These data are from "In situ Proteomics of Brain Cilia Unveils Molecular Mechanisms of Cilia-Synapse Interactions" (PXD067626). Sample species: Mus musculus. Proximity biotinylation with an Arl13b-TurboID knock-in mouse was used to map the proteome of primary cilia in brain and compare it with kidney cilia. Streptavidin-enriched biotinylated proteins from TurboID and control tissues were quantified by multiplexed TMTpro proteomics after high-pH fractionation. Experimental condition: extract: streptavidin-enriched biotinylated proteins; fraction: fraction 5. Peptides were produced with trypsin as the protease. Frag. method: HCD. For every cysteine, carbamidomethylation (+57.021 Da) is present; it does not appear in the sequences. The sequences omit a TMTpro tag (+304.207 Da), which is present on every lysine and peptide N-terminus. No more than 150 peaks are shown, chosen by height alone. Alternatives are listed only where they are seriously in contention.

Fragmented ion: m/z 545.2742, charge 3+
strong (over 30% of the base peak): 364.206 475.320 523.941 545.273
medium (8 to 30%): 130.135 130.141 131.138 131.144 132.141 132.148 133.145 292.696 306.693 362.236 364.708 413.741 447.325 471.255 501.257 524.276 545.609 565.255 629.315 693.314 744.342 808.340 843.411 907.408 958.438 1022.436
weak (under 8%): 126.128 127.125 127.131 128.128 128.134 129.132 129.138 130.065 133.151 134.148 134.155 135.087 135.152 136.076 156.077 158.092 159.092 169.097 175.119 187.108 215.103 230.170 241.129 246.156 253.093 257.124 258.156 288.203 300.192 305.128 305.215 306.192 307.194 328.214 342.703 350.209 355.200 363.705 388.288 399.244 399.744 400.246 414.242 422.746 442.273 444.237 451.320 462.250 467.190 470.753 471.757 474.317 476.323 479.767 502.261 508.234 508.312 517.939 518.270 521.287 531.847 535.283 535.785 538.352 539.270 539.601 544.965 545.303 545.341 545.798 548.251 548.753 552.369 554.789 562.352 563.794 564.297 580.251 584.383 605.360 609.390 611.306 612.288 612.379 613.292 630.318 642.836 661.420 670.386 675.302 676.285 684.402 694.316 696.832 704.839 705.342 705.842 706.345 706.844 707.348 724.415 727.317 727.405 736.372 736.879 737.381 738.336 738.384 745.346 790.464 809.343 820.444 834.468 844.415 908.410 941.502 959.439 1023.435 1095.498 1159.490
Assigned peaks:
m/z 175.119: y1 +R
m/z 508.234: y3 +WM(ox)
m/z 565.255: y4 +G
m/z 693.314: y5 +Q
m/z 808.340: y6 +D
m/z 907.408: y7 +V
m/z 1022.436: y8 +D
m/z 1159.490: y9 +H
m/z 580.251: y9(2+)
m/z 362.236: b1 +G
m/z 475.320: b2 +L
m/z 612.379: b3 +H
m/z 306.693: b3(2+)
m/z 727.405: b4 +D
m/z 364.206: b4(2+)
m/z 413.741: b5(2+) +V
m/z 941.502: b6 +D
m/z 471.255: b6(2+)
m/z 535.283: b7(2+) +Q
m/z 563.794: b8(2+) +G
m/z 158.092: y1-NH3
m/z 258.156: y2-CH4SO
m/z 305.128: y2-NH3
m/z 444.237: y3-CH4SO
m/z 501.257: y4-CH4SO
m/z 629.315: y5-CH4SO
m/z 676.285: y5-NH3
m/z 744.342: y6-CH4SO
m/z 843.411: y7-CH4SO
m/z 958.438: y8-CH4SO
m/z 1095.498: y9-CH4SO
m/z 548.251: y9-CH4SO(2+)
m/z 355.200: b4-H2O(2+)
m/z 462.250: b6-H2O(2+)
m/z 554.789: b8-H2O(2+)
m/z 447.325: a2
m/z 584.383: a3
m/z 523.941: p-CH4SO(3+)
m/z 539.270: p-H2O(3+)
m/z 539.601: p-NH3(3+)
m/z 545.273: p(3+)
m/z 187.108: internal DV-CO
m/z 215.103: internal DV
m/z 253.093: internal HD
m/z 467.190: internal HDVD
m/z 159.092: immonium W
m/z 305.215: cleaved tag
m/z 126.128: reporter
m/z 127.125: reporter
m/z 127.131: reporter
m/z 128.128: reporter
m/z 128.134: reporter
m/z 129.132: reporter
m/z 129.138: reporter
m/z 130.135: reporter
m/z 130.141: reporter
m/z 131.138: reporter
m/z 131.144: reporter
m/z 132.141: reporter
m/z 132.148: reporter
m/z 133.145: reporter
m/z 133.151: reporter
m/z 134.148: reporter
m/z 134.155: reporter
m/z 135.152: reporter
m/z 307.194: b3(2+) iso1
m/z 364.708: b4(2+) iso1
m/z 414.242: b5(2+) iso1
m/z 471.757: b6(2+) iso1
m/z 476.323: b2 iso1
m/z 502.261: y4-CH4SO iso1
m/z 524.276: p-CH4SO(3+) iso1
m/z 535.785: b7(2+) iso1
m/z 545.609: p(3+) iso1
m/z 548.753: y9-CH4SO(2+) iso1
m/z 564.297: b8(2+) iso1
m/z 630.318: y5-CH4SO iso1
m/z 694.316: y5 iso1
m/z 745.346: y6-CH4SO iso1
m/z 809.343: y6 iso1
m/z 844.415: y7-CH4SO iso1
m/z 908.410: y7 iso1
m/z 959.439: y8-CH4SO iso1
m/z 1023.435: y8 iso1
What it could be: {"GLHDVDQGWM(ox)R": 0.99}
Mods: oxidation on M10 | Elemental formula: C64[13C]7H109N19[15N]2O21S | Intensity explained: 82% | Cleavages seen: 9 of 10 | Source protein: Chitinase domain-containing protein 1 (Chid1, Q922Q9) | Position in protein: 125-135 | Protein's organism: Mus musculus | Observed mass: 1632.801 Da | Termini: one end was not made by the enzyme | Order not fixed by the main ion series: W9-M10